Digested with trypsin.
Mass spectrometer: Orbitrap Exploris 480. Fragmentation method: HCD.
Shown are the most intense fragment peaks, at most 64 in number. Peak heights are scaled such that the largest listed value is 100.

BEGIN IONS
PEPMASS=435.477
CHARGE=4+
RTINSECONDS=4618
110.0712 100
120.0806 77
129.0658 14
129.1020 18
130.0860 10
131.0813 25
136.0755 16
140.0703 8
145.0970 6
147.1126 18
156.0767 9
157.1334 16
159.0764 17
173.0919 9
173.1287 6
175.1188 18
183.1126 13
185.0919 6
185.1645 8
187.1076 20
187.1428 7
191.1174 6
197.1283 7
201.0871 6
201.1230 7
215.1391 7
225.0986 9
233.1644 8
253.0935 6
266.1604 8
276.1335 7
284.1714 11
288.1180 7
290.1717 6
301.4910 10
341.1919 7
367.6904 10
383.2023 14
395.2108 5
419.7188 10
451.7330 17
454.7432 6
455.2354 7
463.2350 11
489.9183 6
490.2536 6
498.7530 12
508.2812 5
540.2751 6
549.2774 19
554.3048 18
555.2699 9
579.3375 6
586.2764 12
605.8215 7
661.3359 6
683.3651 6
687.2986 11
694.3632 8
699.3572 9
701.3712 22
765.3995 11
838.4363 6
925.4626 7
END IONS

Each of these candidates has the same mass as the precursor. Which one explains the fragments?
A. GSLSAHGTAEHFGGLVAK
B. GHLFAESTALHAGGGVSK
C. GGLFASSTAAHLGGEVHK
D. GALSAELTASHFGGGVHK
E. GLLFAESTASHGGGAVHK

Pick D, GALSAELTASHFGGGVHK. Looking at matched b and y ions, we get 1 for A, 2 for B, 2 for C, 12 for D and 2 for E.

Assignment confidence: firm, 99%
Fragment ions: {"110.0712": "immonium H", "120.0806": "immonium F", "129.0658": "b2", "129.1020": "y1-H2O", "130.0860": "y1-NH3", "131.0813": "SA-CO internal", "145.0970": "TA-CO internal", "147.1126": "y1", "159.0764": "SA internal", "173.0919": "TA internal", "173.1287": "LS-CO internal", "183.1126": "LS-H2O internal", "187.1428": "LT-CO internal", "197.1283": "LT-H2O internal", "201.0871": "AE internal", "201.1230": "LS internal", "215.1391": "LT internal", "225.0986": "SH internal", "266.1604": "y2-H2O", "284.1714": "y2", "288.1180": "SAE internal", "419.7188": "y8^2", "463.2350": "y9^2", "498.7530": "y10^2", "540.2751": "y11-H2O^2", "549.2774": "y11^2", "554.3048": "y6", "605.8215": "y12^2", "661.3359": "y13-H2O^2", "701.3712": "y7", "838.4363": "y8", "925.4626": "y9"}